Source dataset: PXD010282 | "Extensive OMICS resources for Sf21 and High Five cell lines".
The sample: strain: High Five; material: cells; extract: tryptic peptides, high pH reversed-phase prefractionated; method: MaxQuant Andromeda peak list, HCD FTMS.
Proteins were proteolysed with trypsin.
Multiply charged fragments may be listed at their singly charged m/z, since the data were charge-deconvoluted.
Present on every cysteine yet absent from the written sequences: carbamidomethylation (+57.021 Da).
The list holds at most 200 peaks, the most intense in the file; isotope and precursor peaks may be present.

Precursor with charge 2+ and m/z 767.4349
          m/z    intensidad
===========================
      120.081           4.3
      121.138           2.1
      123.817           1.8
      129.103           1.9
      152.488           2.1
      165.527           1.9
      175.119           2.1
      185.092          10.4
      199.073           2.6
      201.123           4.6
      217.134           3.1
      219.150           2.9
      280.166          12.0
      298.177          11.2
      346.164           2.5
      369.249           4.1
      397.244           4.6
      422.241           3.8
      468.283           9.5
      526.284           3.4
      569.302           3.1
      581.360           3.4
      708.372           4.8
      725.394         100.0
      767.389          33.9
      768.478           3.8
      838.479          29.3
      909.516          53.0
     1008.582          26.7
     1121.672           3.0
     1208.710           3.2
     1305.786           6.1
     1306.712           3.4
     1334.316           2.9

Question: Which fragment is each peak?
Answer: 175.12 y1 +R | 725.39 y6 | 838.48 y7 +L | 909.52 y8 +A | 1008.58 y9 +V | 1121.67 y10 +L | 1208.71 y11 +S | 526.28 b5 | 708.37 y6-NH3 | 201.12 a2 | 298.18 a3 | 185.09 int. PS | 397.24 int. VPSL | 422.24 int. LPPN | 468.28 int. PSLVA

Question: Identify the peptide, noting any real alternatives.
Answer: EVPSLVALPPNELR
Confidence in the match: 0.99

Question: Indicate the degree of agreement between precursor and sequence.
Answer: Error -0.6 ppm vs. calculated m/z 767.4354.

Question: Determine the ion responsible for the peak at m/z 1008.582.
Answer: m/z 1008.582 is identified as y9, representing the last 9 residues (VALPPNELR), charge 1+.

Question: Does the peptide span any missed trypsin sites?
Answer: None present.